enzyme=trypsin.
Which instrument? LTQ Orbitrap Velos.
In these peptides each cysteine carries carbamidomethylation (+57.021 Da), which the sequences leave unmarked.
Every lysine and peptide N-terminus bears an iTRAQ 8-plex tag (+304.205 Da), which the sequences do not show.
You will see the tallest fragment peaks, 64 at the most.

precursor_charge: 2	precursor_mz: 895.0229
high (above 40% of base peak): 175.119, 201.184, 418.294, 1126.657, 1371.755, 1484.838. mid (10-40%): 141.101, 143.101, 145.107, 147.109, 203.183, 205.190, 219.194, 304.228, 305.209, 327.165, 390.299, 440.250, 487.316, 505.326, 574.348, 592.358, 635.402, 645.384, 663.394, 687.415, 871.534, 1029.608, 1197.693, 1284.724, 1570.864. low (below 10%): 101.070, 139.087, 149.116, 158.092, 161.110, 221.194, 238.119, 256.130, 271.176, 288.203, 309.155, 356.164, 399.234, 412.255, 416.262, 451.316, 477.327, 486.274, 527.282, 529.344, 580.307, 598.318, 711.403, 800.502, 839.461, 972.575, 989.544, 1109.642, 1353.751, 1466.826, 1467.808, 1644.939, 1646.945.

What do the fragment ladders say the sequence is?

For precursor m/z 895.0229 and charge 2+: neutral mass 1788.031 Da.

y series (read from the C-terminus; start 19.018, water plus a proton):
y1 175.119: +156.101 = R
y2 288.203: +113.084 = L/I
y3 416.262: +128.059 = Q
y4 529.344: +113.082 = L/I
y6 687.415: +158.071 = a gap that fits A + S, or G + T (order open)
y7 800.502: +113.087 = L/I
y8 871.534: +71.032 = A
y9 972.575: +101.041 = T
y10 1029.608: +57.033 = G
y11 1126.657: +97.049 = P
y12 1197.693: +71.036 = A
y13 1284.724: +87.031 = S
y14 1371.755: +87.031 = S
Going from the last y ion to the whole peptide (MH+): 417.28 = L/I with the terminal +304.21

Take a proton (1.007) as the start and read the b series from the N-terminus:
b1 418.294: +417.287 = L/I with the terminal +304.21
b2 505.326: +87.032 = S
b3 592.358: +87.032 = S
b4 663.394: +71.036 = A
b ion 989.544: +326.150 = a stretch that the mass alone does not identify

Sequence with mass gaps: LSSAPGTAL<158.071>LQLR. Mass does not tell L from I, so L stands for either.

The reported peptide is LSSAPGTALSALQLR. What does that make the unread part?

158.071 = SA (calculated 158.069)
Its calculated mass is 1788.041 Da, and the precursor gives 1788.031.

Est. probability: 99%
Fragment ions: Q immonium (101.07); y1-NH3+ (158.09); y1+ (175.12); internal-SAP-H2O (238.12); internal-SAP (256.13); y2-NH3+ (271.18); y2+ (288.20); internal-APGT (327.17); a1+ (390.30); y3-NH3+ (399.23); y3+ (416.26); b1+ (418.29); internal-PGTAL (440.25); a2+ (477.33); b2-H2O+ (487.32); b2+ (505.33); internal-PGTALS (527.28); y4+ (529.34); b3-H2O+ (574.35); b3+ (592.36); a4+ (635.40); b4-H2O+ (645.38); b4+ (663.39); y6+ (687.42); y7+ (800.50); y8+ (871.53); y9+ (972.58); b8+ (989.54); y10+ (1029.61); y11-NH3+ (1109.64); y11+ (1126.66); y12+ (1197.69); y13+ (1284.72); y14-H2O+ (1353.75); y14+ (1371.76); b13-NH3+ (1484.84)